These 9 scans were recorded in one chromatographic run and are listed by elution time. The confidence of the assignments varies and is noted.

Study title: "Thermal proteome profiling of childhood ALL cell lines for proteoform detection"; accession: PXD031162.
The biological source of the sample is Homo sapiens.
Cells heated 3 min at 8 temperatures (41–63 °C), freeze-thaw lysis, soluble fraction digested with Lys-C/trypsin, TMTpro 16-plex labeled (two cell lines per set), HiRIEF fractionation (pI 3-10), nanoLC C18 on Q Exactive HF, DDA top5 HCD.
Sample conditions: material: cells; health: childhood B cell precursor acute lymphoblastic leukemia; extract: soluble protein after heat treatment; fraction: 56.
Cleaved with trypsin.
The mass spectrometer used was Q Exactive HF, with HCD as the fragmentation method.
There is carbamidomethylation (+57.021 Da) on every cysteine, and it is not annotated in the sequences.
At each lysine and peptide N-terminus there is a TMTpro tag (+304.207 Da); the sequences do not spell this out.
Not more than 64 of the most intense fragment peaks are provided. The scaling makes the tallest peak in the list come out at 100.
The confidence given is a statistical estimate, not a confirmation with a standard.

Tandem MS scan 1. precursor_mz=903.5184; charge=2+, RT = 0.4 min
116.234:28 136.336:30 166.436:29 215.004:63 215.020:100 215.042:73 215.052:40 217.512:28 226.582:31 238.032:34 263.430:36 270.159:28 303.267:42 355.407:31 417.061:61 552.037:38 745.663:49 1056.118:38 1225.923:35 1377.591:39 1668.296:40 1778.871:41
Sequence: no peptide assigned

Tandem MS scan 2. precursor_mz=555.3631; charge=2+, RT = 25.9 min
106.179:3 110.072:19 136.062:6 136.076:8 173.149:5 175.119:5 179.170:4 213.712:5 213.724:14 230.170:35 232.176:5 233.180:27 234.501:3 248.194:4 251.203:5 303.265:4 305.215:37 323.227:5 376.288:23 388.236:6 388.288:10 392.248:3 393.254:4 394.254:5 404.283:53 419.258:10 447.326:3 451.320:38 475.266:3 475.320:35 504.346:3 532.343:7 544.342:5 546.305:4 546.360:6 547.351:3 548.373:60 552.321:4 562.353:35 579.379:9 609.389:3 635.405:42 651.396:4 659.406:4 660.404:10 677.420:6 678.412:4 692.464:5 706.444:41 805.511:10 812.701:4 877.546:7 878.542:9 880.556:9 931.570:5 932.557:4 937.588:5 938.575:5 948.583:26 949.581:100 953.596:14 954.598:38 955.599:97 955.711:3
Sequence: no peptide assigned

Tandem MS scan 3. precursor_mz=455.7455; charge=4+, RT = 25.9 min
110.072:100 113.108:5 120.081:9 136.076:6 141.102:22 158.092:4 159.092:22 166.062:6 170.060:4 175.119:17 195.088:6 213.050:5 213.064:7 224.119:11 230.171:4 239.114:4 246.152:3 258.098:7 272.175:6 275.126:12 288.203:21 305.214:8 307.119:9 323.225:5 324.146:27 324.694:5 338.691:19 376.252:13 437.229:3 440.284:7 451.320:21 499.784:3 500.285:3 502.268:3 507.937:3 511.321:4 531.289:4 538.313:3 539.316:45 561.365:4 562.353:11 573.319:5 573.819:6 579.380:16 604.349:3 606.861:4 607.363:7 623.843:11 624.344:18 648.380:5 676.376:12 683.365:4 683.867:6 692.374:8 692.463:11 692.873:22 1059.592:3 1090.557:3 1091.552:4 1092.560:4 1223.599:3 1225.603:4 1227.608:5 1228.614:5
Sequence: unknown

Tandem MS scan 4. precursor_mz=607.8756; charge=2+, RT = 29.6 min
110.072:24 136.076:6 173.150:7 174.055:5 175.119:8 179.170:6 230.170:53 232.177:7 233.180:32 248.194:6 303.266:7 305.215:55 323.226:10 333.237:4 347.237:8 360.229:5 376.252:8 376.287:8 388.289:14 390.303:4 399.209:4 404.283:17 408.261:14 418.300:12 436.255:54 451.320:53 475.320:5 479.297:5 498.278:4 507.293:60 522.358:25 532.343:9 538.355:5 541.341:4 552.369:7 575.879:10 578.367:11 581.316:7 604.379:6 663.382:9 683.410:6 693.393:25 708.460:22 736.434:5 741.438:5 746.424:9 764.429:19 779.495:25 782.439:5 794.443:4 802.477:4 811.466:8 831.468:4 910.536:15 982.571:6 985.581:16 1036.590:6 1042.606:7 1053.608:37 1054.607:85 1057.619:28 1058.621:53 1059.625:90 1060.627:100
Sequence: unassigned

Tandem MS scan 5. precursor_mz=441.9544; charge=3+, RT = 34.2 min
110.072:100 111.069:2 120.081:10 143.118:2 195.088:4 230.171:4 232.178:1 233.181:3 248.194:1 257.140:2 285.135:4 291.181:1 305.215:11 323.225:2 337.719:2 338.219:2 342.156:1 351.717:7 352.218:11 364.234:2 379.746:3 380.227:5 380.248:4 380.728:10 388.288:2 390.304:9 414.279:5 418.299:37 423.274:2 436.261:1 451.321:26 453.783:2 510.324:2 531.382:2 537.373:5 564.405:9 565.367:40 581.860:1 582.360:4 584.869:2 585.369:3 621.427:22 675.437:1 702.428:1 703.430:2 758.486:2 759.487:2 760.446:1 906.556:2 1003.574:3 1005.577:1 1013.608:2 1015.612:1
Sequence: LPTSGLK, probability 0.60
What each peak is: b1 at 418.299, y1 at 451.321, y3 at 621.427, intact tag at 305.215, y2 at 564.405, a1 at 390.304, b4 at 703.430, y6^2+ at 453.783, y6 at 906.556, b5 at 760.446, a4 at 675.437

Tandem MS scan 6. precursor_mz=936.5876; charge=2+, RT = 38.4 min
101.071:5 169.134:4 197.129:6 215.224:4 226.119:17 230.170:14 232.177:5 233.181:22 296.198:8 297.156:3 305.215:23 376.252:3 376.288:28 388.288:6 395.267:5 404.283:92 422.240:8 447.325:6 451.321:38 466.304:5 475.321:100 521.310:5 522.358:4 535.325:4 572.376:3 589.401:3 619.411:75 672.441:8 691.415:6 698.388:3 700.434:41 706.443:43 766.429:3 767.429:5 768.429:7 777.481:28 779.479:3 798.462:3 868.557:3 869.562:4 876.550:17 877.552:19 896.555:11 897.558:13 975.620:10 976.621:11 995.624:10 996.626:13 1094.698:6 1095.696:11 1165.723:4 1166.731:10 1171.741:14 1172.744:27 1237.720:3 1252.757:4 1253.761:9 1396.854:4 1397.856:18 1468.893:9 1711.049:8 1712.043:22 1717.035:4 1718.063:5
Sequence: not identified

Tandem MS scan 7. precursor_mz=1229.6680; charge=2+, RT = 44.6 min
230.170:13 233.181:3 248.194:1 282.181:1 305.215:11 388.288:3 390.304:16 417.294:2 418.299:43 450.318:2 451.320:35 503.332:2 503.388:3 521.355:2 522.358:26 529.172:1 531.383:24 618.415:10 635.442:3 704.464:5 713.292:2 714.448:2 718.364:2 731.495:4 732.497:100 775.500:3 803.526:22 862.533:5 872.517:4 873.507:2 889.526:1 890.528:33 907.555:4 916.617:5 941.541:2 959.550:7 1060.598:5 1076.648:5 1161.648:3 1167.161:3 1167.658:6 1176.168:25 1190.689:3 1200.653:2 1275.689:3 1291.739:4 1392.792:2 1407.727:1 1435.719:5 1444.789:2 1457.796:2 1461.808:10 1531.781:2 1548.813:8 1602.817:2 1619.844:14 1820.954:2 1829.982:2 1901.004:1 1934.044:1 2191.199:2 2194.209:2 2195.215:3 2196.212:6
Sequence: unassigned

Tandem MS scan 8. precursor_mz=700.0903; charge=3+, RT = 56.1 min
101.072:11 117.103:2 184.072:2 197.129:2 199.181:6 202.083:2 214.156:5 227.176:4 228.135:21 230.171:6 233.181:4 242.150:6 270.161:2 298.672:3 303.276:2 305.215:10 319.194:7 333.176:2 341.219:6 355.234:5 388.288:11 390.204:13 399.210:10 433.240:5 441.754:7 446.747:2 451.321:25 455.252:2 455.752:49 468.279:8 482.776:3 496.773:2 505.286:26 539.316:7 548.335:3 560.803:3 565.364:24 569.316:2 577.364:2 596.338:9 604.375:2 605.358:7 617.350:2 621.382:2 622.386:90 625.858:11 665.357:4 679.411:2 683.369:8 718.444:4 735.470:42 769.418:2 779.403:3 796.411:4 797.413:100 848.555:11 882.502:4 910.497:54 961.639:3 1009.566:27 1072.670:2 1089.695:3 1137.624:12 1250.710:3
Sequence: YAGSNIVQLLIGNK, probability 0.99
Precursor mass error: +2.3 ppm
Matched intensity: 74%
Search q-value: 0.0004
Organism: Homo sapiens
Residues the ladder does not order: none
What each peak is: b5 at 797.413, y3 at 622.386, b6 at 910.497, y4 at 735.470, b7 at 1009.566, y1 at 451.321, y2 at 565.364, internal NI at 228.135, b8 at 1137.624, y5 at 848.555, imm(Q) at 101.072, intact tag at 305.215, b3 at 596.338, b4 at 683.369, b1 at 468.279, y3-NH3 at 605.358, b2 at 539.316, internal QL at 242.150, internal LL-CO at 199.181, internal IVQ at 341.219, internal QLL at 355.234, internal QL-CO at 214.156, a6 at 882.502, y4-NH3 at 718.444, b4-H2O at 665.357, internal LL at 227.176, y6 at 961.639, b9 at 1250.710, b5-H2O at 779.403, y2-NH3 at 548.335, y7 at 1089.695, internal SN-H2O at 184.072, a5 at 769.418, y3-H2O at 604.375, y7-NH3 at 1072.670, internal SN at 202.083

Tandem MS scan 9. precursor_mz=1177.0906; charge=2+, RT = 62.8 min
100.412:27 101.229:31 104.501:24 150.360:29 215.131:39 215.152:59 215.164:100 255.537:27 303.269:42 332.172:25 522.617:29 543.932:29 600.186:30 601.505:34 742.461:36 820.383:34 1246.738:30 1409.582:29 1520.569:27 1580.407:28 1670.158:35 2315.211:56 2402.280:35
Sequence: unidentified